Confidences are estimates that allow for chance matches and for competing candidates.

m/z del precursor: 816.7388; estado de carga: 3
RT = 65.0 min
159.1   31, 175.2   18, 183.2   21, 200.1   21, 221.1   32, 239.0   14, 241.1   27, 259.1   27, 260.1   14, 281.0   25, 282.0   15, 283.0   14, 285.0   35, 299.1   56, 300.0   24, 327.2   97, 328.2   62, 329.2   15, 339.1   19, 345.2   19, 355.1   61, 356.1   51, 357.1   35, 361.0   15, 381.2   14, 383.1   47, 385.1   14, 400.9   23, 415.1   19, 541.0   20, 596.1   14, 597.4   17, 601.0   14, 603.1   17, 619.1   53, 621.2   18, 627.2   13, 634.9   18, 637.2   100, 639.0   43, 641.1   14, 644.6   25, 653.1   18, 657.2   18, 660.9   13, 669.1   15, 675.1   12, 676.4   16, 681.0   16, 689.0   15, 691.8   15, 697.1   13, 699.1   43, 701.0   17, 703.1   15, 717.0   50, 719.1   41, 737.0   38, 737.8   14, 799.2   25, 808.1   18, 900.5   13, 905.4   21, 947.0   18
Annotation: none
First choice: unidentified
Neutral mass: 2447.195 Da

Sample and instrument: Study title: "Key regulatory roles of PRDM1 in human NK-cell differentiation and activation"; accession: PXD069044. Taxonomy: Homo sapiens. Experimental condition: material: primary NK cells; treatment: feeder cell co-culture; time: 28 days. The digestion used trypsin. Setup: Orbitrap Fusion Lumos, HCD. Expect fragment mass errors of up to 0.5 m/z.